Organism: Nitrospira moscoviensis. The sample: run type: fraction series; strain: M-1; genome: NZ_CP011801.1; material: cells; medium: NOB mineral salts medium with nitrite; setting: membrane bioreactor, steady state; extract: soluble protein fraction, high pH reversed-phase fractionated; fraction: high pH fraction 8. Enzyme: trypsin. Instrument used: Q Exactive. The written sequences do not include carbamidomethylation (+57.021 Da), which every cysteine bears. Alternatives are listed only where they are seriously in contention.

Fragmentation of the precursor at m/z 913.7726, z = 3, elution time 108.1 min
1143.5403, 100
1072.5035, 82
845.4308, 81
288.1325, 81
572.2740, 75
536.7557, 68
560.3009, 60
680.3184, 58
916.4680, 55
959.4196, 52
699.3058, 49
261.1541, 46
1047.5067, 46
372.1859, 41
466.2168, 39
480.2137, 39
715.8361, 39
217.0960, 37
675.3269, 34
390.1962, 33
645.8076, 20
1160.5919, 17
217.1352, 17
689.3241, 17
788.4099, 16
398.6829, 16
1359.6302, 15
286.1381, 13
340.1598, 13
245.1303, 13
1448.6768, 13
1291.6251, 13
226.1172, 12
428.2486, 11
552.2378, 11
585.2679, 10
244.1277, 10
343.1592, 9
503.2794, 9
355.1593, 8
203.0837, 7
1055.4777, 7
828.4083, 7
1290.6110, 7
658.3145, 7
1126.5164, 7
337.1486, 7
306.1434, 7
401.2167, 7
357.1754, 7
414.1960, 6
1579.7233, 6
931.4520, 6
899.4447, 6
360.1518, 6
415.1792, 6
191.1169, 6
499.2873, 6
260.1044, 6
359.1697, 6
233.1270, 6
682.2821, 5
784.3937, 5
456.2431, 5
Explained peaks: 261.1541: y2, 390.1962: y3, 503.2794: y4, 560.3009: y5, 675.3269: y6, 788.4099: y7, 845.4308: y8, 916.4680: y9, 1047.5067: y10, 1160.5919: y11, 1291.6251: y12, 245.1303: b2, 360.1518: b3, 585.2679: b6, 699.3058: b7, 959.4196: b9, 1072.5035: b10, 1143.5403: b11, 1290.6110: b12, 1448.6768: b14, 1579.7233: b15, 244.1277: y2-17, 372.1859: y3-18, 828.4083: y8-17, 899.4447: y9-17, 682.2821: b7-17, 1055.4777: b10-17, 1126.5164: b11-17, 1359.6302: b13-18, 217.1352: a2, 203.0837: internal AM, 226.1172: internal PGA, 260.1044: internal MAG, 286.1381: internal GLD, 288.1325: internal AFS-18, 306.1434: internal AFS, 340.1598: internal PGAN, 343.1592: internal GLDG, 357.1754: internal IEN, 414.1960: internal GIEN, 415.1792: internal DGIE
Leading candidate: PFDPGANPYLAFSAMLMAGLDGIENK
Match confidence: weak, 40%
Runners-up: FPDPGANPYLAFSAMLMAGLDGIENK, very weak, 30%